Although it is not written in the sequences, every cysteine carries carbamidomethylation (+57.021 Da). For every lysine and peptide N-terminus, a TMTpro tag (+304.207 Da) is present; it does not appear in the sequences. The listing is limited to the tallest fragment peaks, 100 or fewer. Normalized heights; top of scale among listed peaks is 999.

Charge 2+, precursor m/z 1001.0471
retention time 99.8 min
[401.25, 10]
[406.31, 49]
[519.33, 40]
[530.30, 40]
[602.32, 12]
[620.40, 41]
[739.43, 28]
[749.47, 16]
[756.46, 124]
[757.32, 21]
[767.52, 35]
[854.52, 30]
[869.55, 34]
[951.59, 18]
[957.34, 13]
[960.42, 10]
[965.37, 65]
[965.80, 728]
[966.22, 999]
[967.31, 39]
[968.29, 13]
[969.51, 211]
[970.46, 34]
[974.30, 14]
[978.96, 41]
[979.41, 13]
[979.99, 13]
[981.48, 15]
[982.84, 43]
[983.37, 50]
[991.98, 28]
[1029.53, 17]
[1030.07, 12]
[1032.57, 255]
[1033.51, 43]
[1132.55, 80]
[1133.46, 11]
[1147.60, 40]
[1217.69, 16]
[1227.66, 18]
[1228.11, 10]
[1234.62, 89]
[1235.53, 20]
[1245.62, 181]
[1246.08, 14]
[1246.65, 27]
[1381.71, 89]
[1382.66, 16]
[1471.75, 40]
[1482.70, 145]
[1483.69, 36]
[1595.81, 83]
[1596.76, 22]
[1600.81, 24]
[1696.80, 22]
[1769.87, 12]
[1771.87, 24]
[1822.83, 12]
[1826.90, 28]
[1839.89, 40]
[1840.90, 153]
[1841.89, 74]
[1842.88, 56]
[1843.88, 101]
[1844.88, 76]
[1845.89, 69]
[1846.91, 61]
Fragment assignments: 401.25 y3 +LLR, 530.30 y4 +E, 756.46 y6 +PE, 869.55 y7 +L, 1032.57 y8 +Y, 1147.60 y9 +D, 1234.62 y10 +S, 1381.71 y11 +F, 1482.70 y12 +T, 1595.81 y13 +I, 406.31 b1 +T, 519.33 b2 +I, 620.40 b3 +T, 767.52 b4 +F, 854.52 b5 +S, 969.51 b6 +D, 1132.55 b7 +Y, 1245.62 b8 +L, 1471.75 b10 +PE, 1600.81 b11 +E, 1826.90 b13 +LL, 749.47 b4-H2O, 1227.66 b8-H2O, 991.98 precursor-H2O 2+, 757.32 y6 iso1, 970.46 b6 iso1, 1033.51 y8 iso1, 1133.46 b7 iso1, 1235.53 y10 iso1, 1382.66 y11 iso1, 1483.69 y12 iso1, 1596.76 y13 iso1
Proposed peptides:
* TITFSDYLPEELLR - 99%
Modified residues: only the fixed ones; Theoretical neutral mass: 2000.0791 Da; Precursor mass error: +0.3 ppm; Bonds covered: 11 of 13; Source protein: Putative sporulation protein K (KY5_0841, A0A291Q2A6); Location: 710-723; Protein's organism: Streptomyces formicae; Observed mass: 2000.080 Da; Order taken from the database: P9-E10

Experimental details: Sample source (organism): Streptomyces formicae. Recorded for this sample: material: whole-cell biomass; medium: SFM agar; time: 5 days growth. The digestion used trypsin. Note that the data were acquired on Orbitrap Eclipse with CID fragmentation. Fragment m/z values are accurate only to about 0.5.